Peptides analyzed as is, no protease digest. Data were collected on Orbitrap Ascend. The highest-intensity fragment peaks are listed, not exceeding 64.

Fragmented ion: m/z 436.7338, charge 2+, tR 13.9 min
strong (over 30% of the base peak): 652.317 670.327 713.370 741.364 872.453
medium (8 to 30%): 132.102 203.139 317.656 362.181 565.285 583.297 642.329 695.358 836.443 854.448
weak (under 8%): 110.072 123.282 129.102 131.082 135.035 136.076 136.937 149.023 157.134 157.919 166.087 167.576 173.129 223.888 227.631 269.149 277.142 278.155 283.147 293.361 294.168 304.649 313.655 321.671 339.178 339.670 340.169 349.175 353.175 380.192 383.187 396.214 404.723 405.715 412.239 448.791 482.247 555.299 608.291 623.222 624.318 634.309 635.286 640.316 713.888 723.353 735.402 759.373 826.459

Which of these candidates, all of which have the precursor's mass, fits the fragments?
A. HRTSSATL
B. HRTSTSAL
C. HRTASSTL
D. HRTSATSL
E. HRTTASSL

B, sequence HRTSTSAL. Count the b and y ions that match: 6 for A, 8 for B, 6 for C, 6 for D and 4 for E.

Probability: 99%
Ion assignments:
ion	m/z
immonium H	110.072
y1	132.102
y2	203.139
b2-NH3	277.142
b5-H2O++	283.147
b2	294.168
b7-H2O++	362.181
b4	482.247
a5	555.299
b5-H2O	565.285
b5	583.297
a6	642.329
b6-H2O	652.317
b6	670.327
a7	713.370
b7-H2O	723.353
y7	735.402
b7	741.364